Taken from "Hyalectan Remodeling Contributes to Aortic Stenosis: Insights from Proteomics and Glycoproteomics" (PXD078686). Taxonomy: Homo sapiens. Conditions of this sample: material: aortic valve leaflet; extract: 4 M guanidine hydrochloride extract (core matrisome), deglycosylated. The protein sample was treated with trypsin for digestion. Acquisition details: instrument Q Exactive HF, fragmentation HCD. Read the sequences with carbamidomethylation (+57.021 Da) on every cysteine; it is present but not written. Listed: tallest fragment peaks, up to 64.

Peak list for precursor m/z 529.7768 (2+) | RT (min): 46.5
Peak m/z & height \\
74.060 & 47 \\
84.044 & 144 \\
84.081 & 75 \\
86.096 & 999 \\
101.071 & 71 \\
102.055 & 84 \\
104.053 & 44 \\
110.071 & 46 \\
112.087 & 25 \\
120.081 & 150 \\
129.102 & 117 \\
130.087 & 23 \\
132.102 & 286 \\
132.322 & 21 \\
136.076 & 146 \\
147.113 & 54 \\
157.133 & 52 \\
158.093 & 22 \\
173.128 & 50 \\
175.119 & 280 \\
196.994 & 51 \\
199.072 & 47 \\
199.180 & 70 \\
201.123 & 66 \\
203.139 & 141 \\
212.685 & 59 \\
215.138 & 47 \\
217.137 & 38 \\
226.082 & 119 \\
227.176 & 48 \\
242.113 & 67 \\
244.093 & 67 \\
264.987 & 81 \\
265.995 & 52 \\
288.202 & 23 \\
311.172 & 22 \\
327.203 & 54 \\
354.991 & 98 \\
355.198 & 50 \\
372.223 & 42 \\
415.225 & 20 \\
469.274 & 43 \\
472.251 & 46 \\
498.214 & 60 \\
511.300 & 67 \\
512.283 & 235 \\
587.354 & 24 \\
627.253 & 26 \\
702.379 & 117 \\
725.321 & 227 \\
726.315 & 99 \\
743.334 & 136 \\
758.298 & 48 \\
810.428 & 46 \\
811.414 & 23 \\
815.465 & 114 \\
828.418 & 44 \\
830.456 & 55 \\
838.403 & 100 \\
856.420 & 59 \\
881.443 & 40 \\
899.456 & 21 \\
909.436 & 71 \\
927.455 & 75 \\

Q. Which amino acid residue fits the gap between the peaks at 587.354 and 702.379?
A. The separation is 115.025, consistent with aspartate (D) at residue mass 115.027.

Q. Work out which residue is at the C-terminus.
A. Leucine or isoleucine, written L/I.

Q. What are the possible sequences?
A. ENLDRDIAL, probability 99%

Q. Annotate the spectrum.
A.
  84.044 imm. E-H2O
  86.096 imm. L/I
  102.055 a1
  112.087 imm. R-NH3
  132.102 y1
  203.139 y2
  226.082 b2-H2O
  244.093 b2
  587.354 y5
  702.379 y6
  725.321 b6-H2O
  726.315 b6-NH3
  743.334 b6
  815.465 y7
  828.418 a7
  838.403 b7-H2O
  856.420 b7
  899.456 a8
  909.436 b8-H2O
  927.455 b8